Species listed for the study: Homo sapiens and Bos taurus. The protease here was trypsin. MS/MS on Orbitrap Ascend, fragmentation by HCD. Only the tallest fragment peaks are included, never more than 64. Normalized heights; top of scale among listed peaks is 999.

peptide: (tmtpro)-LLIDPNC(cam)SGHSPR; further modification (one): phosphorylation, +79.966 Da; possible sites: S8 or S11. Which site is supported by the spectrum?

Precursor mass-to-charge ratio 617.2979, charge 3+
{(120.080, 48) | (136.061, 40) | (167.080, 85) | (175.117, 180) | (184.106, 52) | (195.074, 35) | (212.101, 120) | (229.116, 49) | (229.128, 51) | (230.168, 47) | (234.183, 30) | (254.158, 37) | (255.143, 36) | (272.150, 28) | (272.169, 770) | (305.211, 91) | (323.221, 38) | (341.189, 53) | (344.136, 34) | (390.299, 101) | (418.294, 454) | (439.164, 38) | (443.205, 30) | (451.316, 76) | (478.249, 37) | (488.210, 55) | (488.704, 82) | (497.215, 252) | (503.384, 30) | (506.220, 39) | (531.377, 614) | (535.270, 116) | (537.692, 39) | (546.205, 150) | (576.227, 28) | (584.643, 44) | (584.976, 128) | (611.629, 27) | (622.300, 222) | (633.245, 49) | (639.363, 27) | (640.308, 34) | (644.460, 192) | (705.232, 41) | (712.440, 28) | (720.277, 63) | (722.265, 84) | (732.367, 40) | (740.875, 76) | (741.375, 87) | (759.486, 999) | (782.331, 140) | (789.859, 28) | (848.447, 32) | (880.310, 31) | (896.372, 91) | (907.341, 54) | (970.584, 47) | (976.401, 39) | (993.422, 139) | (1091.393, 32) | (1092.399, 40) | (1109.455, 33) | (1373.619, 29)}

Localization to S11 is in line with y_3+ at 439.164, y_4+ at 576.227 and y_5+ at 633.245; localization to S8 is not. site: S11 | peptide: (tmtpro)-LLIDPNC(cam)SGHS(ph)PR.

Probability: 0.99
Ions assigned:
175.117	y_1+
272.169	y_2+
439.164	y_3+
576.227	y_4+
633.245	y_5+
720.277	y_6+
880.310	y_7+
1091.393	y_9+
546.205	y_9++
418.294	b_1+
531.377	b_2+
644.460	b_3+
759.486	b_4+
970.584	b_6+
789.859	b_11++
254.158	y_2-H2O+
255.143	y_2-NH3+
341.189	y_3-H3PO4+
478.249	y_4-H3PO4+
535.270	y_5-H3PO4+
622.300	y_6-H3PO4+
782.331	y_7-H3PO4+
896.372	y_8-H3PO4+
993.422	y_9-H3PO4+
497.215	y_9-H3PO4++
537.692	y_9-NH3++
740.875	b_11-H3PO4++
390.299	a_1+
503.384	a_2+
584.643	p-H3PO4+++
611.629	p-NH3+++
184.106	internal-PN-CO
212.101	internal-PN
229.116	internal-ID
305.211	tag ion
741.375	b_11-H3PO4++ M+1
1092.399	y_9+ M+1